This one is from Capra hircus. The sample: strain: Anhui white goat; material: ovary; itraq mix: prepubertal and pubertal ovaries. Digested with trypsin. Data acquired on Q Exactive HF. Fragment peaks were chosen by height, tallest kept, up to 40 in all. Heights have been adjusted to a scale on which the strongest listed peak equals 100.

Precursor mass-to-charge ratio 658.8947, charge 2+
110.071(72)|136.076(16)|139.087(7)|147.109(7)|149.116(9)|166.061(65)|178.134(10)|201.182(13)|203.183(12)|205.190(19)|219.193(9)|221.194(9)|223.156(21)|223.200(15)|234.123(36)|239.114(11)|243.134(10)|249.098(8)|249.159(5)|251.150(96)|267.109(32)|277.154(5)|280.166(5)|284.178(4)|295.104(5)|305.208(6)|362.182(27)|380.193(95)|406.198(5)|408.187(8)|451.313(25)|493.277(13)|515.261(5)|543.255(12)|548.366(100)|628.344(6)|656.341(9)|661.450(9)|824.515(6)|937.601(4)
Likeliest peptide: IHELYLPK[iTRAQ8plex] - 0.99
Modifications: an iTRAQ 8-plex tag on K8; Chemical formula: C56[13C]7H101N14[15N]O15; Theoretical neutral mass: 1315.7807 Da; Intensity explained: 71%; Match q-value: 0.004; Observed mass: 1315.775 Da; Order not fixed by the main ion series: I1-H2
What each peak is: 548.366 y2 | 251.150 b2 | 380.193 b3 | 110.071 imm. H | 267.109 int(HE) | 362.182 b3-18 | 451.313 y1 | 223.156 a2 | 136.076 imm. Y | 493.277 b4 | 543.255 int(HELY) | 239.114 int(HE-28) | 243.134 int(EL) | 656.341 b5 | 661.450 y3 | 249.098 int(HE-18) | 628.344 a5 | 824.515 y4 | 249.159 int(LY-28) | 406.198 int(ELY) | 277.154 int(LY) | 937.601 y5